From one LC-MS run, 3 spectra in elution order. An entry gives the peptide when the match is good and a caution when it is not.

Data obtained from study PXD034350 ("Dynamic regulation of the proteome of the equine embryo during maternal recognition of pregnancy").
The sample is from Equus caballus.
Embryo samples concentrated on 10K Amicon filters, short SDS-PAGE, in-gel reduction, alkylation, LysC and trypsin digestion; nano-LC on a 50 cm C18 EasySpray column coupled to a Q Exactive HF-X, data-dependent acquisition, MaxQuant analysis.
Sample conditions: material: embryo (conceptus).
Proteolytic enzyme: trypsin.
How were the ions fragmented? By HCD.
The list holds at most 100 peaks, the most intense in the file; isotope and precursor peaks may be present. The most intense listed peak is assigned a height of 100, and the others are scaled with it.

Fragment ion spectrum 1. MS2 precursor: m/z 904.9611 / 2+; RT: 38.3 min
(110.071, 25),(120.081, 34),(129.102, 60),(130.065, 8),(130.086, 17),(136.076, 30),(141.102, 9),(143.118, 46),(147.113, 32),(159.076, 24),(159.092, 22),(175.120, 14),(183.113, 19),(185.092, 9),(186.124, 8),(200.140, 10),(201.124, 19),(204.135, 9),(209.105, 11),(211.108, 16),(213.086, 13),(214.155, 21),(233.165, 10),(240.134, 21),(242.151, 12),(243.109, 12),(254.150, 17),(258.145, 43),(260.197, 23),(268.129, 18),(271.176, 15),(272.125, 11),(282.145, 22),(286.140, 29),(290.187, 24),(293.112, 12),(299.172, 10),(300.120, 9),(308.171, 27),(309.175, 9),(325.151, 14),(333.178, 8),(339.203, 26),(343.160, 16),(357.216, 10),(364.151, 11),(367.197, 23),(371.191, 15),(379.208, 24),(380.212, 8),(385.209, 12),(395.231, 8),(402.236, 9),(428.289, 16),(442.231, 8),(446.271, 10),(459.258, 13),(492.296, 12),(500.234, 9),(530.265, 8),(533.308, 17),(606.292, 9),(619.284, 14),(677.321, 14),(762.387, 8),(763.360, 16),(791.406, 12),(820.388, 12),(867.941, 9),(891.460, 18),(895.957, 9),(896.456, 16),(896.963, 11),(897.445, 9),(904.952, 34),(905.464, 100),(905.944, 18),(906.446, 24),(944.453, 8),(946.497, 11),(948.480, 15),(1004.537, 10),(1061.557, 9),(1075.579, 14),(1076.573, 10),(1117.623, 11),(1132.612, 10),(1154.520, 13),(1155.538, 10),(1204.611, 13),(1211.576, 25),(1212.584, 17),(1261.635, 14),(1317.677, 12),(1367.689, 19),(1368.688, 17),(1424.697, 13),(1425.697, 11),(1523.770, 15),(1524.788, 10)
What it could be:
  EVGVYE(cam)ALKDDSWLK [0.30]
  EVGVYEALKDD(cam)SWLK [0.15]
  EVGVYEALKD(cam)DSWLK [0.15]
  EVGVYEALK(cam)DDSWLK [0.10]
  another sequence or form [0.30]
Peaks accounted for, taking the likeliest candidate:
mz,ion
129.102,y1-H2O
130.086,y1-NH3
136.076,imm(Y)
147.113,y1
159.092,imm(W)
201.124,a2
211.108,b2-H2O
258.145,a3
260.197,y2
268.129,b3-H2O
286.140,b3
367.197,b4-H2O
371.191,int E(cam)AL
385.209,b4
446.271,y3
530.265,b5-H2O
533.308,y4
762.387,y12++
763.360,y6
891.460,y7
895.957,precursor-H2O++
896.456,precursor-NH3++
896.963,precursor-NH3++ M+1
904.952,precursor++
1004.537,y8
1075.579,y9
1261.635,y10
1424.697,y11
1425.697,y11 M+1
1523.770,y12

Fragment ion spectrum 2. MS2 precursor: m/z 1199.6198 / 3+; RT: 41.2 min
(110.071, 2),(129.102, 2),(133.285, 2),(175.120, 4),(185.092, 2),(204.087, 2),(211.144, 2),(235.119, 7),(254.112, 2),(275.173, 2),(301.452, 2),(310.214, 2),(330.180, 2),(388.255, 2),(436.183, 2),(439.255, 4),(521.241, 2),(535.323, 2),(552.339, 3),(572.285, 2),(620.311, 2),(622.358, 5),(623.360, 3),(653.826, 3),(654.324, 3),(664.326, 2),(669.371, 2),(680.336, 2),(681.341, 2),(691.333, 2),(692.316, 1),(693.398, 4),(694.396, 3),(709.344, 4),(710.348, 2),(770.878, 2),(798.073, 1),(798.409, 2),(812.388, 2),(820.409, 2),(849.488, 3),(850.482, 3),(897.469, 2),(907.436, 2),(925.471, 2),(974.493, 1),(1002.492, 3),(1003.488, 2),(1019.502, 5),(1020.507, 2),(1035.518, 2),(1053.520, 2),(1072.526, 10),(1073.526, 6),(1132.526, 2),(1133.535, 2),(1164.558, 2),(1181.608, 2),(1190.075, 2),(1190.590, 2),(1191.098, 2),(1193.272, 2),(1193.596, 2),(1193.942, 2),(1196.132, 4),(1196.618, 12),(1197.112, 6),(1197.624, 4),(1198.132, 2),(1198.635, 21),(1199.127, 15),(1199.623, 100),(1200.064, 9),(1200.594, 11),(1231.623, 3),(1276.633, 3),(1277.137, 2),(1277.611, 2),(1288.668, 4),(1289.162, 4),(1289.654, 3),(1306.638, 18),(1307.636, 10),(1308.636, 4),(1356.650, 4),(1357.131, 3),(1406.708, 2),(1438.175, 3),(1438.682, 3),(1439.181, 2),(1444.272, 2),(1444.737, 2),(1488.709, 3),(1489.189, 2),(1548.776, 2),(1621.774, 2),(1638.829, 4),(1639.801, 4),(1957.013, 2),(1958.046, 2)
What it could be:
  QC(cam)IVAHPVNPPYYVPLVELVPHPETSPATVDR selected as M+2 [0.85]
  another sequence or form [0.15]
Modified residues: carbamidomethylation on C2 | Elemental formula: C164H252N42O47S | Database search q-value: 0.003 | Organism: Equus caballus
Peaks accounted for:
mz,ion
110.071,imm(H)
175.120,y1
310.214,int VPL
439.255,int PLVE
521.241,int PPYY
552.339,int PLVEL
572.285,b5
620.311,int PPYYV
653.826,y12++
654.324,y12++ M+1
680.336,b12-NH3++
691.333,b6-H2O
692.316,b6-NH3
709.344,b6
710.348,b6 M+1
974.493,b17++
1002.492,b9-NH3
1003.488,b9-NH3 M+1
1019.502,b9
1020.507,b9 M+1
1072.526,y10
1073.526,y10 M+1
1193.272,precursor-NH3+++
1231.623,y22-NH3++
1288.668,y23++
1289.162,y23++ M+1
1289.654,y23++ M+2
1306.638,y12
1307.636,y12 M+1
1308.636,y12 M+2
1621.774,b14-NH3
1638.829,b14
1957.013,y18

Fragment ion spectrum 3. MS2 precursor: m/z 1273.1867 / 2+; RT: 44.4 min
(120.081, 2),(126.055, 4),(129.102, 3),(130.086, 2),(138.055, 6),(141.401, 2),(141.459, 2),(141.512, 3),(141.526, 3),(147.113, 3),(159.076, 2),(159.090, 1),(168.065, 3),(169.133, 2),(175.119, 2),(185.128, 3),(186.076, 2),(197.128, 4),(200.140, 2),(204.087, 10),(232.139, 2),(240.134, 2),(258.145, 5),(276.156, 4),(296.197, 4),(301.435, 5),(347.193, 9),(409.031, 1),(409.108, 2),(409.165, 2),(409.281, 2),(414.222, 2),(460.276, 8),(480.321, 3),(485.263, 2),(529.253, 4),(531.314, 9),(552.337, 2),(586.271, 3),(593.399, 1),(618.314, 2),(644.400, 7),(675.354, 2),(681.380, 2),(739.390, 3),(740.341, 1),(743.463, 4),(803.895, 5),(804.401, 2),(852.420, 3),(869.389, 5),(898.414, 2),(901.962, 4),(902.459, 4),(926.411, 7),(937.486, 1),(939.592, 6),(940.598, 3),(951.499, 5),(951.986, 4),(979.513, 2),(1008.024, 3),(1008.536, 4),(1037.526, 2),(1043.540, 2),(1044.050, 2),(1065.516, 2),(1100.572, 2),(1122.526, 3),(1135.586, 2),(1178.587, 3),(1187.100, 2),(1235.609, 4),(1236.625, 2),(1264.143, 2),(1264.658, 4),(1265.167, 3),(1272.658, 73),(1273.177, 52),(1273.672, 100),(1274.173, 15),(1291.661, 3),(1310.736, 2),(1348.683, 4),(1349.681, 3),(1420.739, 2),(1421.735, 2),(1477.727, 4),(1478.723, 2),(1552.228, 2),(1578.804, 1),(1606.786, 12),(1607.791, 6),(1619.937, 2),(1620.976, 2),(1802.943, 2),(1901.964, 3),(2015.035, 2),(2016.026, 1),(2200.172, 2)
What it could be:
  AWRDPNE(cam)PVLLEEPVVLALAEK [0.85]
  another sequence or form [0.15]
Modified residues: carbamidomethylation on E7 | Elemental formula: C116H185N29O35 | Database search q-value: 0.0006
Peaks accounted for:
mz,ion
129.102,y1-H2O
130.086,y1-NH3
147.113,y1
159.090,imm(W)
169.133,int PV-CO
185.128,int LA
197.128,int PV
258.145,y2-H2O
276.156,y2
296.197,int PVV
347.193,y3
409.281,int PVVL
414.222,b3
460.276,y4
485.263,int LLEE
529.253,b4
531.314,y5
552.337,int PVLLE
593.399,int PVVLAL
644.400,y6
681.380,int PVLLEE
739.390,b12++
740.341,b6
743.463,y7
803.895,b13++
804.401,b13++ M+1
852.420,b14++
898.414,a7
901.962,b15++
902.459,b15++ M+1
926.411,b7
939.592,y9
940.598,y9 M+1
951.499,b16++
1008.024,b17++
1043.540,b18++
1044.050,b18++ M+1
1122.526,b9
1235.609,b10
1273.177,precursor++
1273.672,precursor++ M+1
1274.173,precursor++ M+2
1310.736,y12
1348.683,b11
1349.681,b11 M+1
1477.727,b12
1478.723,b12 M+1
1606.786,b13
1607.791,b13 M+1
1619.937,y15
1802.943,b15
1901.964,b16
2015.035,b17
2016.026,b17 M+1